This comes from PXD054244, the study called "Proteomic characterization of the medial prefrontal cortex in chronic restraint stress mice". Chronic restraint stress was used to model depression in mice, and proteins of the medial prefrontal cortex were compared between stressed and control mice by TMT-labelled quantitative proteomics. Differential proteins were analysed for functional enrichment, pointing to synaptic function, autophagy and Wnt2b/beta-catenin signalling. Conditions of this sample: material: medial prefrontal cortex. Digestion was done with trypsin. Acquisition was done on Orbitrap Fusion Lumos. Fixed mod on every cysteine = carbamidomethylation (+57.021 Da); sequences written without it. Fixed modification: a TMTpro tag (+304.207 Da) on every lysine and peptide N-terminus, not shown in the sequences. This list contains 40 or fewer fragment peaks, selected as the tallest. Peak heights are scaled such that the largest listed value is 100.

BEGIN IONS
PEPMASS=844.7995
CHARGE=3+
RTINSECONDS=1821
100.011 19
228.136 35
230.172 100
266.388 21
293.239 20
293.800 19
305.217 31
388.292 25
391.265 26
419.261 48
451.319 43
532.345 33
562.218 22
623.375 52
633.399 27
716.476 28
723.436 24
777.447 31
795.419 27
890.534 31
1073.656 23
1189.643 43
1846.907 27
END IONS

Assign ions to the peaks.
LGG internal: 228.136
tag ion: 305.217
a1+: 391.265
b1+: 419.261
y1+: 451.319
b2+: 532.345
y3+: 623.375
b3+: 633.399
b5+: 777.447
y5+: 795.419
b6+: 890.534

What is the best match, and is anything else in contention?
NLTGSLGGGEDKGDGDK (0.99)

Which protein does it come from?
Complexin-3 (Cplx3, Q8R1B5), residues 15 to 31.

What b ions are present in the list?
b1, b2, b3, b5 and b6.

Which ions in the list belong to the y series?
y1, y3 and y5.

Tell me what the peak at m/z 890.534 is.
The peak at m/z 890.534 belongs to b6+, i.e. the first 6 residues (NLTGSL), charge 1+.